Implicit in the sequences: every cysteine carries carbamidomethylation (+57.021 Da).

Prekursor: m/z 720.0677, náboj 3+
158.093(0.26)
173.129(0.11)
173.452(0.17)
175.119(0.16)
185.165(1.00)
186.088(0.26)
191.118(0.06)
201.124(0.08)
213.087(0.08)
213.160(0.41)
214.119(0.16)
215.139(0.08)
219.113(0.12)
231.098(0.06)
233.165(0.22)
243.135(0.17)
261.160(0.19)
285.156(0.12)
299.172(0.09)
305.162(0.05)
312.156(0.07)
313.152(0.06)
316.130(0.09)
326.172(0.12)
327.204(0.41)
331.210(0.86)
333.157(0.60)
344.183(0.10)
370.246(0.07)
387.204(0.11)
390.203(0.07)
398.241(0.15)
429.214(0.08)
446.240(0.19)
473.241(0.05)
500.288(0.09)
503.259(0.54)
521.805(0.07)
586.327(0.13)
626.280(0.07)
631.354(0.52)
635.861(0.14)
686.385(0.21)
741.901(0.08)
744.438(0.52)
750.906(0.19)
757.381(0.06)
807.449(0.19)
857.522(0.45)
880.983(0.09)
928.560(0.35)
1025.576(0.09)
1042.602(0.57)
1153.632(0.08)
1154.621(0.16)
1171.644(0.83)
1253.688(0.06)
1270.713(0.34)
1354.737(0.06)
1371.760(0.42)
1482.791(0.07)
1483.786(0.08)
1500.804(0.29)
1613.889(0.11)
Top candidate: LVNAFLETVENALLKGDGVR, 99%
Molecular formula: C96H160N26O30
Calculated mass: 2157.1794 Da
Matched intensity: 94%
Bonds covered: 17 of 19
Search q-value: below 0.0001
Organism: Fusobacterium nucleatum
Order not shown by the fragments: L1-V2, G18-V19
Peaks accounted for:
158.093(0.26) <y1-NH3>
173.129(0.11) <internal TV-CO>
173.452(0.17) <none>
175.119(0.16) <y1>
185.165(1.00) <a2>
186.088(0.26) <internal NA>
191.118(0.06) <internal AF-CO>
201.124(0.08) <internal TV>
213.087(0.08) <internal ET-H2O>
213.160(0.41) <b2>
214.119(0.16) <internal VN>
215.139(0.08) <internal LE-CO>
219.113(0.12) <internal AF>
231.098(0.06) <internal ET>
233.165(0.22) <internal FL-CO>
243.135(0.17) <internal LE>
261.160(0.19) <internal FL>
285.156(0.12) <internal VNA>
299.172(0.09) <internal NAL>
305.162(0.05) <none>
312.156(0.07) <none>
313.152(0.06) <none>
316.130(0.09) <none>
326.172(0.12) <internal LET-H2O>
327.204(0.41) <b3>
331.210(0.86) <y3>
333.157(0.60) <internal NAF>
344.183(0.10) <internal LET>
370.246(0.07) <a4>
387.204(0.11) <none>
390.203(0.07) <internal FLE>
398.241(0.15) <b4>
429.214(0.08) <y4-NH3>
446.240(0.19) <y4>
473.241(0.05) <none>
500.288(0.09) <none>
503.259(0.54) <y5>
521.805(0.07) <y10++>
586.327(0.13) <y11++>
626.280(0.07) <none>
631.354(0.52) <y6>
635.861(0.14) <y12++>
686.385(0.21) <y13++>
741.901(0.08) <y14-H2O++>
744.438(0.52) <y7>
750.906(0.19) <y14++>
757.381(0.06) <none>
807.449(0.19) <y15++>
857.522(0.45) <y8>
880.983(0.09) <y16++>
928.560(0.35) <y9>
1025.576(0.09) <y10-NH3>
1042.602(0.57) <y10>
1153.632(0.08) <y11-H2O>
1154.621(0.16) <y11-NH3>
1171.644(0.83) <y11>
1253.688(0.06) <y12-NH3>
1270.713(0.34) <y12>
1354.737(0.06) <y13-NH3>
1371.760(0.42) <y13>
1482.791(0.07) <y14-H2O>
1483.786(0.08) <y14-NH3>
1500.804(0.29) <y14>
1613.889(0.11) <y15>

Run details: Origin (species): Fusobacterium nucleatum subsp. nucleatum ATCC 23726. The sample: strain: ATCC 23726; material: cells; genome: NZ_CP028109.1. Digestion enzyme: trypsin. The spectra come from Orbitrap Fusion, and fragmentation was by HCD.